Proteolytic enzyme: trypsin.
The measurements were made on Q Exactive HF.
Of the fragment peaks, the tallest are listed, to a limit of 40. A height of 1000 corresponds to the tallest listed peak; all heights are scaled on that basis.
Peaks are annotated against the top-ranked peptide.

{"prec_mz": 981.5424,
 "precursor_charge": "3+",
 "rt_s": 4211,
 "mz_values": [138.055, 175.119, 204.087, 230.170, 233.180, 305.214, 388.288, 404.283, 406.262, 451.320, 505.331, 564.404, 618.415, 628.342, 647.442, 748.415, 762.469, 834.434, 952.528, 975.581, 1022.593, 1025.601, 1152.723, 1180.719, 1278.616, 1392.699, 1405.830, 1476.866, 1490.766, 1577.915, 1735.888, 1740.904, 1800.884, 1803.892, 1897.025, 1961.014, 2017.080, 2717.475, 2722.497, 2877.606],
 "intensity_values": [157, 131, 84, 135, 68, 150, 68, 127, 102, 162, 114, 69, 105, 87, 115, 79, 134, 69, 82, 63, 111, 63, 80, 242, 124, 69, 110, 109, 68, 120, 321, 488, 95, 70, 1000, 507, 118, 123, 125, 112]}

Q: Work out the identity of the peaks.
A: y1 +K[TMTpro] 451.320, y2 +L 564.404, b1 +[TMTpro]-V 404.283, b4 +SEQ 748.415, b5 +K[TMTpro] 1180.719, b7 +PQ 1405.830, b8 +A 1476.866, b9 +T 1577.915, b11^2+ +YY 952.528, y3-64 647.442, y4-64 762.469, y6-64 975.581, a5 1152.723, intact tag 305.214

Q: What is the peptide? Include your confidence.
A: [TMTpro]-VSEQK[TMTpro]PQATYYNVDM[Oxidation]LK[TMTpro] [confident]

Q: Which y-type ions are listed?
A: y1 and y2.

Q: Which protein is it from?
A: SH3-containing GRB2-like protein 3-interacting protein 1 (Sgip1, P0DJJ3), residues 658 to 674; it is shared, with other genes numbering 1.

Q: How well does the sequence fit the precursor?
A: Theory gives m/z 981.5420; the error is then +0.4 ppm.